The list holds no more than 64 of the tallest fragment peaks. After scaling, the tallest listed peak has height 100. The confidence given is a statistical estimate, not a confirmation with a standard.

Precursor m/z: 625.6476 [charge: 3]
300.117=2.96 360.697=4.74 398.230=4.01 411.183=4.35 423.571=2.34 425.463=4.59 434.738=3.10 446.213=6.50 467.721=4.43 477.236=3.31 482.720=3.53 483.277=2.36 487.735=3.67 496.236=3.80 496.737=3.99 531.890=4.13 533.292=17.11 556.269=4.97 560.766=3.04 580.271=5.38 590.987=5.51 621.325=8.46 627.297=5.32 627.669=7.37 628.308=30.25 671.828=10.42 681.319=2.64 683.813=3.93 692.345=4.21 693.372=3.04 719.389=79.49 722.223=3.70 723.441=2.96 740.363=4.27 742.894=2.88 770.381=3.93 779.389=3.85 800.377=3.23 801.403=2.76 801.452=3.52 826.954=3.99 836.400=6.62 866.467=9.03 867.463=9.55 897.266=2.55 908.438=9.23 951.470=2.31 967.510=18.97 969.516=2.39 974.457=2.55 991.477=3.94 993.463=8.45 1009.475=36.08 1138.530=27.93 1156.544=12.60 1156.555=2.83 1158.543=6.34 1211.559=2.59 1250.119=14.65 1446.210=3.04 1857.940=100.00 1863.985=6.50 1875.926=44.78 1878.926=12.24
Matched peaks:
y4 533.292
y6 +VS 719.389
y7 +F 866.467
y8 +T 967.510
y14²⁺ 801.403
b3 +C(+57.02)LH 411.183
b5 +PL 621.325
b6 +A 692.345
b7 +S 779.389
b8 +E 908.438
b9 +T 1009.475
b10 +F 1156.544
b11²⁺ +V 628.308
b12²⁺ +S 671.828
b14²⁺ +K(+86.04)D 836.400
b9-H2O 991.477
b9-H2O²⁺ 496.236
b10-H2O 1138.530
b13-NH3²⁺ 770.381
internal ETFV 477.236
b9-H2O²⁺+i 496.737
y7+i 867.463
Suggested sequence: C(+57.02)LHPLASETFVSK(+86.04)DGK
Assignment confidence: 75%
Other possibilities: C(+57.02)LHPLASETFVSKDGK(+86.04) (confidence 15%)
These differ only in where the modification sits.
Protein match: Four and a half LIM domains protein 1 (Fhl1, P97447) | Location: 71-86 | Precursor neutral mass: 1873.921 Da

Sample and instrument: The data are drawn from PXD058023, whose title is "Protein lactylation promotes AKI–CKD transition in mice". Sample from Mus musculus. Sample conditions: material: kidney. The digesting enzyme was trypsin. Spectrometer: timsTOF Pro. Fragment peaks have been charge-reduced to 1+ wherever their charge could be determined.